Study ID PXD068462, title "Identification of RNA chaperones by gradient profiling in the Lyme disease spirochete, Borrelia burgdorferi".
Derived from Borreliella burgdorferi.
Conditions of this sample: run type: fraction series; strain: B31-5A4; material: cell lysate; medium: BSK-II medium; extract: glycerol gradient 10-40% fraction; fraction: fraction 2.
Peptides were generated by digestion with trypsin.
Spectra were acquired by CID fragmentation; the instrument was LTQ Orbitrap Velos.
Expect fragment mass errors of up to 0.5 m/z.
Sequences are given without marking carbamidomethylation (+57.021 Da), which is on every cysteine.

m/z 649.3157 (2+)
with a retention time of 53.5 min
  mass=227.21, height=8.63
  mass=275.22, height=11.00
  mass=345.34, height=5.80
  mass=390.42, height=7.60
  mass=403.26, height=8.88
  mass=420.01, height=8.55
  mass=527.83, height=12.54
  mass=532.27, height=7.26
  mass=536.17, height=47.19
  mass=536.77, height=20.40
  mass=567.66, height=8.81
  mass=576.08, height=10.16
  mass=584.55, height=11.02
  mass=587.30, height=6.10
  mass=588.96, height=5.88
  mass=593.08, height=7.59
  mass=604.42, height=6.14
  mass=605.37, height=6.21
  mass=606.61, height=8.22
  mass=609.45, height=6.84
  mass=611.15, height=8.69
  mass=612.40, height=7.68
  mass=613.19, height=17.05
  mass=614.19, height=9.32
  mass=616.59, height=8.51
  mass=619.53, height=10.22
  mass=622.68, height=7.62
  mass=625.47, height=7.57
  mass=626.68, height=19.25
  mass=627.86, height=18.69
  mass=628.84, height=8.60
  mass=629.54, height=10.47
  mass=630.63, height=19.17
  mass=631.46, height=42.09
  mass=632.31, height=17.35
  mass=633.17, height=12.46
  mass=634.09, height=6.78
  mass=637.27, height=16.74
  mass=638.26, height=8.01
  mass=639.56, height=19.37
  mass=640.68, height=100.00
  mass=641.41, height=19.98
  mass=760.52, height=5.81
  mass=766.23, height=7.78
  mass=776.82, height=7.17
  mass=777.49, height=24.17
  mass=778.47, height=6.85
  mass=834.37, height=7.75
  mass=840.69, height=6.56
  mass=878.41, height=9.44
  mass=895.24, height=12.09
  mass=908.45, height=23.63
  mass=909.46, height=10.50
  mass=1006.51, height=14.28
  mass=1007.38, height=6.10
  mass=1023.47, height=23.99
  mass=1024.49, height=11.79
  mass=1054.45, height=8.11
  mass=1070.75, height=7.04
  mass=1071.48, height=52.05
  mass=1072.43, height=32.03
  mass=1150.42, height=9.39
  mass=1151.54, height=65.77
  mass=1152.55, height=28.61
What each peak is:
m/z 275.22: y2 +KQ
m/z 403.26: y3 +Q
m/z 532.27: y4 +E
m/z 777.49: y6 +MN
m/z 908.45: y7 +M
m/z 1071.48: y8 +Y
m/z 536.17: y8²⁺
m/z 593.08: y9²⁺ +L
m/z 227.21: b2 +IL
m/z 390.42: b3 +Y
m/z 766.23: b6 +MMN
m/z 1023.47: b8 +EQ
m/z 1151.54: b9 +K
m/z 1054.45: y8-NH3
m/z 878.41: b7-NH3
m/z 1006.51: b8-NH3
m/z 640.68: parent-H2O²⁺
m/z 778.47: y6+i
m/z 909.46: y7+i
m/z 1007.38: b8-NH3+i
m/z 1024.49: b8+i
m/z 1072.43: y8+i
m/z 1152.55: b9+i
Peptide: ILYMMNEQKQ, probability 99%
Formula: C56H92N14O17S2
Precursor error: -2.9 ppm
Cleavages seen: 8 of 9
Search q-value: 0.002
From protein: Putative phosphotransferase enzyme IIB component BB_0367 (BB_0367, O51340)
Protein's organism: Borreliella burgdorferi
Precursor neutral mass: 1296.617 Da